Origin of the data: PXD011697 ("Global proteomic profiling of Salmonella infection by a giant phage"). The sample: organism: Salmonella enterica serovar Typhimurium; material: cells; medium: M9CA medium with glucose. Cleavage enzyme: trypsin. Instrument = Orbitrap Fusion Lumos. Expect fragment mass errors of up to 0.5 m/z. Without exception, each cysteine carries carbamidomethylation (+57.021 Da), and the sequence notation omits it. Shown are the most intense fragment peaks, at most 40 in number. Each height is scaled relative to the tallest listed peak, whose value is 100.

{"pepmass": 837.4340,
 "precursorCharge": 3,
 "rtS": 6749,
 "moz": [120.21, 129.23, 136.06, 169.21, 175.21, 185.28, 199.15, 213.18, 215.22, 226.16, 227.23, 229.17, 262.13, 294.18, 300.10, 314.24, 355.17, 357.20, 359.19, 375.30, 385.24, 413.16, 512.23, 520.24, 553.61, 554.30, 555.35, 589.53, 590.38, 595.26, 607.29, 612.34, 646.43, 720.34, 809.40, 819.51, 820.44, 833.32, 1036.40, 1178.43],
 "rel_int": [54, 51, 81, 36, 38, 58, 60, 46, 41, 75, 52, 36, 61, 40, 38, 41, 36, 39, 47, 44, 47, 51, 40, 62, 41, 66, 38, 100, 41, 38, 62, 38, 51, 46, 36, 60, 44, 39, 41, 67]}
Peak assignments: {"y2": 294.18, "y4": 520.24, "y5": 607.29, "y6": 720.34, "y7": 833.32, "b2": 185.28, "imm F": 120.21, "imm Y": 136.06}
Best match: LALEAGLLTTDDDYSVLLSPEFK
Estimated probability: 90%
Mods: none | Elemental formula: C114H180N24O39 | Calculated mass: 2509.2840 Da | Intensity explained: 22% | Precursor neutral mass: 2509.280 Da | Stretches of unproven order: L1-A2, L3-V16, P20-E21, F22-K23